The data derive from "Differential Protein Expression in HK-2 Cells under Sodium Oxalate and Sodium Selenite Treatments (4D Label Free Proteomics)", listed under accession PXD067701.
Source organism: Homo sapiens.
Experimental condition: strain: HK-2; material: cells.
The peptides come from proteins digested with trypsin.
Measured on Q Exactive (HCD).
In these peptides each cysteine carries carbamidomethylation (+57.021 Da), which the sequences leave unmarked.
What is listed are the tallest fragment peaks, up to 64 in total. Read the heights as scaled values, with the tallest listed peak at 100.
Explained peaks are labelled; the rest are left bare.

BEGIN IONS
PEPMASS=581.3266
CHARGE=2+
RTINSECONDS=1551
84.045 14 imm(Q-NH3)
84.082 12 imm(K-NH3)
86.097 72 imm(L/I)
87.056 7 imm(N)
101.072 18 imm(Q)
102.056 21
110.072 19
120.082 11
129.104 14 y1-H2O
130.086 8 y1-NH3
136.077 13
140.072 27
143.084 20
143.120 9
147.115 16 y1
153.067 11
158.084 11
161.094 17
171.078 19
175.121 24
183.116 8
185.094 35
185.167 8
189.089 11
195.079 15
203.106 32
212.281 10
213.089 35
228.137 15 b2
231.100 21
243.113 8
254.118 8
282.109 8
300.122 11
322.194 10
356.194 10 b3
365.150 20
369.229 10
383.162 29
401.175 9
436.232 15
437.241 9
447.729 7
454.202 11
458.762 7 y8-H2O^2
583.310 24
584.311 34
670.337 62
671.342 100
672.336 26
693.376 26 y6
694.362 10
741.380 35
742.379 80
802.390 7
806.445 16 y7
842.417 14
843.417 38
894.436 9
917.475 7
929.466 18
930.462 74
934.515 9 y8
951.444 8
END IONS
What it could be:
- LNQISQISMK (tentative, 40%)
Precursor neutral mass: 1160.639 Da